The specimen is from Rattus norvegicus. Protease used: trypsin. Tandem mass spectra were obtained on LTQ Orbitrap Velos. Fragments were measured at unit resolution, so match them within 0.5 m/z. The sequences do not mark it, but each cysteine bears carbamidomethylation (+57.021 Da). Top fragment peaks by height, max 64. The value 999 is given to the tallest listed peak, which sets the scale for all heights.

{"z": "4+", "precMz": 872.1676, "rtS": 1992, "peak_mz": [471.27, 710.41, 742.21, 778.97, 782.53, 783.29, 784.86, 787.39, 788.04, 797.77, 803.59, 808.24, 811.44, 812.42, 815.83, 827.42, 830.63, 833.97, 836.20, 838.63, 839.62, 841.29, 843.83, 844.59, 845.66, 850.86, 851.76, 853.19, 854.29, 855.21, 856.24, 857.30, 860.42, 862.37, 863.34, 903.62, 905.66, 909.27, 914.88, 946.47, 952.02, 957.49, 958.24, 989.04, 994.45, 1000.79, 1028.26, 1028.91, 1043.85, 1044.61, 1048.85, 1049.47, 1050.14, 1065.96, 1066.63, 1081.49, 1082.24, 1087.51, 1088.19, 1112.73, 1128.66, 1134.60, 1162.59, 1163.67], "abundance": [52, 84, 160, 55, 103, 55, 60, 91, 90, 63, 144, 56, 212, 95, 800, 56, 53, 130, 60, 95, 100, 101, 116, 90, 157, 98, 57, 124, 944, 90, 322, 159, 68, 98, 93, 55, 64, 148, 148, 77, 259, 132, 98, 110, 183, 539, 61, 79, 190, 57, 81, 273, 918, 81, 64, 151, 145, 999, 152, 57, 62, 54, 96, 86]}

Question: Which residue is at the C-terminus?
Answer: Lysine [K].

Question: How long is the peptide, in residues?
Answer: A total of 30 residues.

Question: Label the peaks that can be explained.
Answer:
mz,ion
1162.59,y10
782.53,y14^2
903.62,y16^2
1112.73,y20^2
742.21,y20^3
784.86,y21^3
833.97,y22^3
1000.79,y26^3
1087.51,y28^3
1134.60,b9
905.66,b15^2
710.41,y6 or y12^2
1163.67,y10 iso1

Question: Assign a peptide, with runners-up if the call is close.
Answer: IIIFEQENFQGHSHELSGPCPNLKETGM[+15.9949]EK
Est. probability: 98%

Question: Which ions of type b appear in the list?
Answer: b9 and b15.

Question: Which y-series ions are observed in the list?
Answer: y10, y14, y16, y20, y21, y22, y26 and y28.

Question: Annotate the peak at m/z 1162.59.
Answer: The identity of the m/z 1162.59 peak is y10: the last 10 residues (PNLKETGMEK), charge 1+.

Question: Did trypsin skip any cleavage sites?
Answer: The chain stayed uncut after K24, which makes 1.